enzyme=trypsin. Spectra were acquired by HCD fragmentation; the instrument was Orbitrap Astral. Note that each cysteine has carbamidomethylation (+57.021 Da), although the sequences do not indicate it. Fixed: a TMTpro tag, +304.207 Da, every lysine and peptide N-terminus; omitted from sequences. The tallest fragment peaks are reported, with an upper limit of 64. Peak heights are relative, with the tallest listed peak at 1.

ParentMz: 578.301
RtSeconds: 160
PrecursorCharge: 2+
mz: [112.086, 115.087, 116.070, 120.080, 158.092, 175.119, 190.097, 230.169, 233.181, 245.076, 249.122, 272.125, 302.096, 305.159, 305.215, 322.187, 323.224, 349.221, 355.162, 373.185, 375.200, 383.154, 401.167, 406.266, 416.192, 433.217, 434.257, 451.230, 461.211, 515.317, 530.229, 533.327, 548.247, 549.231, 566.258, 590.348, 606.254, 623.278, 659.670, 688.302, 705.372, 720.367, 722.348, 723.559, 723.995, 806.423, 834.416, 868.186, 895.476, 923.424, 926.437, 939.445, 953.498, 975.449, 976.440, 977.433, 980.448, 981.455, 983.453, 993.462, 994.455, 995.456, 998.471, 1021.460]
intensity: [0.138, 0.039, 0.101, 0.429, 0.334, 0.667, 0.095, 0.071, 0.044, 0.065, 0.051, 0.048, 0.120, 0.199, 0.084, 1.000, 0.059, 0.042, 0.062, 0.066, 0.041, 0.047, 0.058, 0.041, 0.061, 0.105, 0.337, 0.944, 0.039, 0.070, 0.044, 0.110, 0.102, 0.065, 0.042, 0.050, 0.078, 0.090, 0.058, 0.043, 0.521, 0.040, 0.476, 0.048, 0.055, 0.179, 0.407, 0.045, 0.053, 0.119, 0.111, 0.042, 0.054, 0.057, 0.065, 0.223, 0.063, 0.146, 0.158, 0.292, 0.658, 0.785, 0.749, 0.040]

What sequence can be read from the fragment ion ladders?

Precursor (2+) at m/z 578.301: neutral mass 1154.587 Da.

y ladder, starting at 19.018 for water plus a proton, read from the C-terminus:
y1 175.119: +156.101 = R
y2 322.187: +147.068 = F
y3 451.230: +129.043 = E
y4 566.258: +115.028 = D
y5 623.278: +57.020 = G
y6 722.348: +99.070 = V
What is left from the last y ion to MH+: 433.25 = E with the terminal +304.21

Take a proton (1.007) as the start and read the b series from the N-terminus:
b1 434.257: +433.250 = E with the terminal +304.21
b2 533.327: +99.070 = V
b3 590.348: +57.021 = G
b4 705.372: +115.024 = D
b5 834.416: +129.044 = E
Gap between the last b ion and the whole peptide (MH+, less water): 303.17 = a gap consistent with F + R

Peptide match EVGDEFR; calc. mass 1154.589 Da.

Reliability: 99%
Assigned peaks: 112.086: immonium R-NH3 | 120.080: immonium F | 158.092: y1-NH3 | 175.119: y1 | 245.076: internal DE | 272.125: internal VGD | 302.096: internal GDE | 305.159: y2-NH3 | 305.215: cleaved tag | 322.187: y2 | 401.167: internal VGDE | 406.266: a1 | 433.217: y3-H2O | 434.257: b1 | 451.230: y3 | 515.317: b2-H2O | 533.327: b2 | 548.247: y4-H2O | 549.231: y4-NH3 | 566.258: y4 | 590.348: b3 | 606.254: y5-NH3 | 623.278: y5 | 705.372: b4 | 722.348: y6 | 806.423: a5 | 834.416: b5